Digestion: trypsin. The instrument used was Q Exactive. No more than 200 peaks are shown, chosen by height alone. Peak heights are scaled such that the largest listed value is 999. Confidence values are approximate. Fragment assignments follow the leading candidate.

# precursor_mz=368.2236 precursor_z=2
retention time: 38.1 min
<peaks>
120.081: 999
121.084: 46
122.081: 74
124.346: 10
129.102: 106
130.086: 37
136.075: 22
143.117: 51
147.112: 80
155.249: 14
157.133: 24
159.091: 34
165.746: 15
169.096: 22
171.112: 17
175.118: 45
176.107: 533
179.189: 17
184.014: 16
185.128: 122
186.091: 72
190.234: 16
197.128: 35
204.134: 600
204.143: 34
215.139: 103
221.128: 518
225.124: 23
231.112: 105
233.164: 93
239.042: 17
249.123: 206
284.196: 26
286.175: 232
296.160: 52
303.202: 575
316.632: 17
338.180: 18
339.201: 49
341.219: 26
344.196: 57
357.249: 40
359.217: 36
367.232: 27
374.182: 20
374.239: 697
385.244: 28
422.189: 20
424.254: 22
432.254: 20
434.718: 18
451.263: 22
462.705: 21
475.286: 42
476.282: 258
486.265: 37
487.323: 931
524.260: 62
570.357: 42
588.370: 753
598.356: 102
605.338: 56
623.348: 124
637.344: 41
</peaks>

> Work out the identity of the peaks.
m/z 147.112: y1
m/z 204.134: y2
m/z 303.202: y3
m/z 374.239: y4
m/z 487.323: y5
m/z 588.370: y6
m/z 249.123: b2
m/z 129.102: y1-H2O
m/z 130.086: y1-NH3
m/z 286.175: y3-NH3
m/z 570.357: y6-H2O
m/z 231.112: b2-H2O
m/z 344.196: b3-H2O
m/z 221.128: a2
m/z 359.217: prec-H2O 2+
m/z 143.117: int(AV-CO)
m/z 157.133: int(IA-CO)
m/z 171.112: int(AV)
m/z 185.128: int(IA)
m/z 197.128: int(TI-H2O)
m/z 215.139: int(TI)
m/z 284.196: int(IAV)
m/z 341.219: int(IAVG)
m/z 385.244: int(TIAV)
m/z 120.081: imm. F
m/z 121.084: imm. F isotope

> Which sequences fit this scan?
FTIAVGK (99%)

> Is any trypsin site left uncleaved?
No.